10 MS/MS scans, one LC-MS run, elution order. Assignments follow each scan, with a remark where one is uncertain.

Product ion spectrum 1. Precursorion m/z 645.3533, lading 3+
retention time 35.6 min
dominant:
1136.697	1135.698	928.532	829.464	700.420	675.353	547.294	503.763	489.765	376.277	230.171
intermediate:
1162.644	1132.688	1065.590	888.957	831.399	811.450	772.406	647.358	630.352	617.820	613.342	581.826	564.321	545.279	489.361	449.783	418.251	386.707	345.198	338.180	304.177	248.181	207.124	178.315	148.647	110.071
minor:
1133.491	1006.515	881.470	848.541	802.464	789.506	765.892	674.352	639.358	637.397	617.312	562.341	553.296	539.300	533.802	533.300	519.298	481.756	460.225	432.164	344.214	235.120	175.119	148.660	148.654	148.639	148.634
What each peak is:
| m/z | ion |
|---|---|
| 376.277 | y1 |
| 700.420 | y5 |
| 829.464 | y6 |
| 928.532 | y7 |
| 1065.590 | y8 |
| 533.300 | y8++ |
| 1162.644 | y9 |
| 581.826 | y9++ |
| 630.352 | y10++ |
| 418.251 | b2 |
| 547.294 | b3 |
| 675.353 | b4 |
| 772.406 | b5 |
| 1006.515 | b7 |
| 503.763 | b7++ |
| 553.296 | b8++ |
| 617.820 | b9++ |
| 811.450 | y6-H2O |
| 519.298 | a3 |
| 647.358 | a4 |
| 207.124 | int(PH-CO) |
| 235.120 | int(PH) |
| 110.071 | imm. H |
| 230.171 | cleaved tag |
| 533.802 | y8++ isotope |
Peptide call: (+229.16)-STEQPPHVEGD(-18.01)AVK(+229.16) (confidence 0.85)
Monoisotopic mass: 1933.0311 Da | Intensity explained: 62% | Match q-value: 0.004 | Order not fixed by the main ion series: S1-T2, G10-V13

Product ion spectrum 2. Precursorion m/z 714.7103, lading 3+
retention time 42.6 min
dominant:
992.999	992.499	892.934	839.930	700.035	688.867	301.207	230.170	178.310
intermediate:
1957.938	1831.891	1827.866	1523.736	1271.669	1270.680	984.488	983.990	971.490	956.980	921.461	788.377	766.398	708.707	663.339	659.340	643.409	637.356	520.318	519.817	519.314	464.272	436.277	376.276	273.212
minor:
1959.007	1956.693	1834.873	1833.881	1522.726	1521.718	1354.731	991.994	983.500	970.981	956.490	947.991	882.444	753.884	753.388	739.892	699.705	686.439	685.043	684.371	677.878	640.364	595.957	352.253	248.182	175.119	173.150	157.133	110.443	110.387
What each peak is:
| m/z | ion |
|---|---|
| 376.276 | y1 |
| 637.356 | y3 |
| 788.377 | y4 |
| 839.930 | y10++ |
| 921.461 | y11++ |
| 301.207 | b1 |
| 464.272 | b2 |
| 1354.731 | b8 |
| 677.878 | b8++ |
| 753.388 | b9++ |
| 273.212 | a1 |
| 436.277 | a2 |
| 708.707 | precursor-H2O+++ |
| 230.170 | cleaved tag |
| 753.884 | b9++ isotope |
Peptide call: (+229.16)-AYPYTGK(+229.16)DETC(+57.02)K(+229.16) with a sodium ion in place of a proton (+21.982 Da) (unlocalised) (confidence 0.90)

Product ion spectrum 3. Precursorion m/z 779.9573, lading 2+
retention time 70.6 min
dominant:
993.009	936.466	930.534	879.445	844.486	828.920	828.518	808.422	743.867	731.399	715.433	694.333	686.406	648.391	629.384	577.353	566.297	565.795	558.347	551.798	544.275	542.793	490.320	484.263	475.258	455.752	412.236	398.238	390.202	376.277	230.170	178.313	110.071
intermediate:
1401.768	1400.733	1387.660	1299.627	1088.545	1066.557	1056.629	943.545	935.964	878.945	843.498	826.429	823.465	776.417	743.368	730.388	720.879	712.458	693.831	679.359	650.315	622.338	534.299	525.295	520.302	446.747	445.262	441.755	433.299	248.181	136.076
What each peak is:
| m/z | ion |
|---|---|
| 376.277 | y1 |
| 715.433 | y4 |
| 828.518 | y5 |
| 943.545 | y6 |
| 1056.629 | y7 |
| 390.202 | b1 |
| 731.399 | b4 |
| 844.486 | b5 |
| 520.302 | y7-NH3++ |
| 230.170 | cleaved tag |
Peptide call: (+229.16)-C(+57.02)ILDLPNQK(+229.16) (confidence 0.90)
Monoisotopic mass: 1557.8954 Da | Intensity explained: 19% | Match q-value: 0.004 | Order not fixed by the main ion series: P6-Q8

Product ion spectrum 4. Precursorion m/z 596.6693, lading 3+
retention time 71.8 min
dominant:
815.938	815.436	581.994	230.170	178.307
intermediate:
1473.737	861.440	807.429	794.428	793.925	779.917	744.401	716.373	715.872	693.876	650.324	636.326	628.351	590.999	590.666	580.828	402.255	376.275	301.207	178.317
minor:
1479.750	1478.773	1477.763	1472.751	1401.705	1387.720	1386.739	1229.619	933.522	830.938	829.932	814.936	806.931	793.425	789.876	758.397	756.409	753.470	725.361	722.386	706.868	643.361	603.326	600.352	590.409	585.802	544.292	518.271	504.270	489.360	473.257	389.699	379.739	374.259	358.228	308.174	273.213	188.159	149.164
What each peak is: none
Peptide call: no reliable match

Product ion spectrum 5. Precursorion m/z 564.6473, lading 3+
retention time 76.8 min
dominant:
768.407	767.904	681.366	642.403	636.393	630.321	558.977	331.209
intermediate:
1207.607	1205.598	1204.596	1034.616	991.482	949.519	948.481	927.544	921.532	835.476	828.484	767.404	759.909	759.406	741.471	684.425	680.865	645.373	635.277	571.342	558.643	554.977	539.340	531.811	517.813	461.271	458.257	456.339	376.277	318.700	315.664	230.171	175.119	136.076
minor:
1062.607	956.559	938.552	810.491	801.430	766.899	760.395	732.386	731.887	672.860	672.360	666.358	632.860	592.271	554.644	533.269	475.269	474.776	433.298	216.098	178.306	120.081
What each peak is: none
Peptide call: unidentified

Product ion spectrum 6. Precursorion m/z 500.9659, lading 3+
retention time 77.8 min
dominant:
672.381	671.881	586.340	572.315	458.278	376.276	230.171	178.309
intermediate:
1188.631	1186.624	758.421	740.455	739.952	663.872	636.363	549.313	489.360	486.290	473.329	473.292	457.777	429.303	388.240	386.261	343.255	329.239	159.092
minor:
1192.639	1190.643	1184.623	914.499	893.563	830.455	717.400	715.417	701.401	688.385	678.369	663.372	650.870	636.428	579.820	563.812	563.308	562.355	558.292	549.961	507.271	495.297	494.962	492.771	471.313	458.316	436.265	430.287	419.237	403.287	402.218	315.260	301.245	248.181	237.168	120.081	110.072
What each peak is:
| m/z | ion |
|---|---|
| 376.276 | y1 |
| 489.360 | y2 |
| 636.428 | y3 |
| 893.563 | y6 |
| 579.820 | y8++ |
| 343.255 | b1 |
| 471.313 | b2 |
| 315.260 | a1 |
| 494.962 | precursor-H2O+++ |
| 120.081 | imm. F |
| 230.171 | cleaved tag |
| 495.297 | precursor-H2O+++ isotope |
Peptide call: (+229.16)-LQDGTVFLK(+229.16) + a sodium ion in place of a proton (+21.982 Da) (site open) (confidence 0.40)

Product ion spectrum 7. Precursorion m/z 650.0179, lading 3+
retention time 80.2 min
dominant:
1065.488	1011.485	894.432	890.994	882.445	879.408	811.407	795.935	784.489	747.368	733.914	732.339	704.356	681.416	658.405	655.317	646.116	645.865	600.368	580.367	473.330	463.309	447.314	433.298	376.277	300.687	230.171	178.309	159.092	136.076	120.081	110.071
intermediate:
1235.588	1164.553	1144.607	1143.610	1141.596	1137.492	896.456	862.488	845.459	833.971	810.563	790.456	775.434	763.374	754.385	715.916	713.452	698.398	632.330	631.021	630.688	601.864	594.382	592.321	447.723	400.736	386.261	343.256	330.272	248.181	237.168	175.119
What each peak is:
| m/z | ion |
|---|---|
| 376.277 | y1 |
| 463.309 | y2 |
| 600.368 | y3 |
| 300.687 | y3++ |
| 713.452 | y4 |
| 784.489 | y5 |
| 732.339 | b5 |
| 879.408 | b6 |
| 1065.488 | b7 |
| 1164.553 | b8 |
| 1235.588 | b9 |
| 110.071 | imm. H |
| 120.081 | imm. F |
| 159.092 | imm. W |
| 230.171 | cleaved tag |
Peptide call: (+229.16)-NSN(+0.98)GEFWVALHSK(+229.16) (confidence 0.75) / (+229.16)-N(+0.98)SNGEFWVALHSK(+229.16) (confidence 0.20)
Too few site-determining ions to place the modification firmly.

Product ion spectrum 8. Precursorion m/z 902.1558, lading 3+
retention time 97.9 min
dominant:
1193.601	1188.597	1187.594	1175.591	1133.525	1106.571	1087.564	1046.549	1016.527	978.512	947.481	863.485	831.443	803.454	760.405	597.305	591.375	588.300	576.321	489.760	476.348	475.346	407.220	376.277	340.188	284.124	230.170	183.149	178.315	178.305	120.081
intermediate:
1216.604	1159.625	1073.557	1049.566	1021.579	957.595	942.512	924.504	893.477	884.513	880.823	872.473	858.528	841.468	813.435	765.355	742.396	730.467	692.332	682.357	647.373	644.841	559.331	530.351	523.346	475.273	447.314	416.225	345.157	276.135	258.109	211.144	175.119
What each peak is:
| m/z | ion |
|---|---|
| 376.277 | y1 |
| 447.314 | y2 |
| 559.331 | b3 |
| 841.468 | b6 |
| 942.512 | b7 |
| 1073.557 | b8 |
| 1187.594 | b9 |
| 530.351 | y3-CH4SO |
| 730.467 | y5-CH4SO |
| 858.528 | y6-CH4SO |
| 957.595 | y7-CH4SO |
| 872.473 | y14-H2O++ |
| 924.504 | b7-H2O |
| 230.170 | cleaved tag |
| 1188.597 | b9 isotope |
Peptide call: (+229.16)-LDTPNATMNPDAVLVQSLM(+15.99)AK(+229.16) picked at isotope +1 (confidence 0.90)
Monoisotopic mass: 2702.4389 Da | Intensity explained: 21% | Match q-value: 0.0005 | Order not fixed by the main ion series: L1-T3, P4-A6, P10-M19

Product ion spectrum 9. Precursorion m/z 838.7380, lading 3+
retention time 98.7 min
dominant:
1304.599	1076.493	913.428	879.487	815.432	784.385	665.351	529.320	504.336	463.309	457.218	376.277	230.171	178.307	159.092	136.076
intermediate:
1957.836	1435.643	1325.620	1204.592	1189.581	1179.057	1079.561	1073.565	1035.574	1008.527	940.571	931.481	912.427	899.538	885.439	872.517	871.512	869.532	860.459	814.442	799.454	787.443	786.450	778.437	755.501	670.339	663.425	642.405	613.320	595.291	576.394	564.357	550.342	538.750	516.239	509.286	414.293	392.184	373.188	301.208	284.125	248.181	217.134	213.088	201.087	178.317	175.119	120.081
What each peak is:
| m/z | ion |
|---|---|
| 376.277 | y1 |
| 665.351 | y3 |
| 778.437 | y4 |
| 879.487 | y5 |
| 1008.527 | y6 |
| 1079.561 | y7 |
| 1325.620 | y9 |
| 613.320 | b3 |
| 670.339 | b4 |
| 784.385 | b5 |
| 913.428 | b6 |
| 1076.493 | b7 |
| 1189.581 | b8 |
| 1304.599 | b9 |
| 1435.643 | b10 |
| 885.439 | a6 |
| 201.087 | int(AE) |
| 392.184 | int(YID) |
| 136.076 | imm. Y |
| 230.171 | cleaved tag |
Peptide call: (+229.16)-YYGGNEYIDMAETLC(+57.02)Q(+0.98)K(+229.16) (confidence 0.99)
Monoisotopic mass: 2513.1860 Da | Intensity explained: 51% | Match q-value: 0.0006 | Order not fixed by the main ion series: Y1-G3, C15-Q16

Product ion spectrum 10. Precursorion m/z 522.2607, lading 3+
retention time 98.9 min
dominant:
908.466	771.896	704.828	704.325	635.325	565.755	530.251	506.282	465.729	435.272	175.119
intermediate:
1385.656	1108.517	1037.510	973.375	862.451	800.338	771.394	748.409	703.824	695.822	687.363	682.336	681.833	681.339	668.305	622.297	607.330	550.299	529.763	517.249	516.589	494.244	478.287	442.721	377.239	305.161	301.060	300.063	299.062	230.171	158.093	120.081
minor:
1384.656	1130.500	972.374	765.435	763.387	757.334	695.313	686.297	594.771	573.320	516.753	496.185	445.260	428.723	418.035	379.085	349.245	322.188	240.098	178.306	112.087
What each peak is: none
Peptide call: unidentified

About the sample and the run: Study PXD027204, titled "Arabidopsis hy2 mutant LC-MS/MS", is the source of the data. organism=Arabidopsis thaliana. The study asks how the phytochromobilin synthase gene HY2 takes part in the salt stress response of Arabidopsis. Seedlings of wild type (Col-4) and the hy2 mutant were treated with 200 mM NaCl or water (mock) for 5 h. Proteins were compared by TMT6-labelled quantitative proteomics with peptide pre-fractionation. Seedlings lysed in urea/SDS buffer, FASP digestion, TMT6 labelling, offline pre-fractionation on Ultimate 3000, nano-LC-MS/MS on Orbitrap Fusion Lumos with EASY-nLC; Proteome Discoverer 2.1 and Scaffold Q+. The sample: strain: Col-4; material: seedlings; genotype: wild type; medium: half-strength Murashige and Skoog, 1% sucrose, agar; fraction: 5. Proteolysis was carried out with trypsin. Spectra from Orbitrap Fusion Lumos, fragmentation method HCD.